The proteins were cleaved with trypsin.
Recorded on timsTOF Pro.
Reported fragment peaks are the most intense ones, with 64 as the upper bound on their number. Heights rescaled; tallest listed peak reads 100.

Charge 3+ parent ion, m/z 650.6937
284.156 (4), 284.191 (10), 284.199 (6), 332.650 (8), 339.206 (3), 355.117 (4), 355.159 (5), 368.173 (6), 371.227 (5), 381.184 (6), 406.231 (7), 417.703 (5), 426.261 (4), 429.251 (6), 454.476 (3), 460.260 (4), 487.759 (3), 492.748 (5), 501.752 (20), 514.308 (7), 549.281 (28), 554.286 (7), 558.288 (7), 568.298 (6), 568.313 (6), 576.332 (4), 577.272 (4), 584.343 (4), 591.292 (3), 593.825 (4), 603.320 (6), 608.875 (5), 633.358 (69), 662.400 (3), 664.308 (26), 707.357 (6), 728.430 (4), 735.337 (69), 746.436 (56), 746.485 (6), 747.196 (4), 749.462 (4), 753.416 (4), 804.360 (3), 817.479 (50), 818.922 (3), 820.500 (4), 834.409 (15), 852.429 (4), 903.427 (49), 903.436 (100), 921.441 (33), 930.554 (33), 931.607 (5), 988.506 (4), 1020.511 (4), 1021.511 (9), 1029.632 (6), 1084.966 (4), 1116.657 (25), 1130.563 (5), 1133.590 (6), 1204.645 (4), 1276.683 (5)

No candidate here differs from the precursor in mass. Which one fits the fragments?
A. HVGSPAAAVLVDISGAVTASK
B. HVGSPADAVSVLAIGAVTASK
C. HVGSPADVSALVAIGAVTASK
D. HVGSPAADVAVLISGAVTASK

Chosen: B (HVGSPADAVSVLAIGAVTASK). Matches among the b and y ions: 5 for A, 20 for B, 13 for C and 10 for D.

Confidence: 0.99
Ion assignments:
  406.231 y4+
  576.332 y6+
  633.358 y7+
  746.436 y8+
  817.479 y9+
  930.554 y10+
  1029.632 y11+
  1116.657 y12+
  381.184 b4+
  549.281 b6+
  664.308 b7+
  332.650 b7++
  735.337 b8+
  368.173 b8++
  834.409 b9+
  417.703 b9++
  921.441 b10+
  1020.511 b11+
  1133.590 b12+
  1204.645 b13+
  728.430 y8-H2O+
  903.436 b10-H2O+
  501.752 b11-H2O++
  558.288 b12-H2O++
  593.825 b13-H2O++
  284.199 VLA internal
  355.159 PADA internal
  371.227 SVLA internal